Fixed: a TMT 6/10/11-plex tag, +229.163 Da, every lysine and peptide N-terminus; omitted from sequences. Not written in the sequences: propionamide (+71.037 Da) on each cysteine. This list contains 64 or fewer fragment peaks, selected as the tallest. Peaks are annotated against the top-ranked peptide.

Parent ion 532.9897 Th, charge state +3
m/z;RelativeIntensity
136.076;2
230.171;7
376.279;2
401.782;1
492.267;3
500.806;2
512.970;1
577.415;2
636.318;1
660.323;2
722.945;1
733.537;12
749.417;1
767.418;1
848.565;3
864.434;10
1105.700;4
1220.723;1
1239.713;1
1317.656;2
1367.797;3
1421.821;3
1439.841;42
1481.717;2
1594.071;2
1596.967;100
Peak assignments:
y1 +K 376.28
y2 +K 733.54
y3 +N[Deamidated] 848.57
y6 +SGL 1105.70
y7 +D 1220.72
b2 +FD 492.27
b4 +SG 636.32
b5 +L 749.42
b6 +N[Deamidated] 864.43
parent 1596.97
tag ion 230.17
Top hit: FDSGLN[Deamidated]KK (0.99)
Mass error: -1.2 ppm | Share of listed intensity explained: 68% | Backbone bonds with an ion: 6 of 7 | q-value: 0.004 | Protein: Sodium/potassium-transporting ATPase subunit beta-3 (Atp1b3, P97370)

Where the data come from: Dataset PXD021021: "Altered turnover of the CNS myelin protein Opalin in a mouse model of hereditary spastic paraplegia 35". Sample source (organism): Mus musculus. Recorded for this sample: material: brain myelin; mixed conditions: wild type and FA2H knockout at 6, 13 and 17 months. Digest: trypsin. The mass spectrometer used for acquisition was LTQ Orbitrap Velos. Processing: isotope clusters collapsed and converted to charge 1; other peaks left as measured.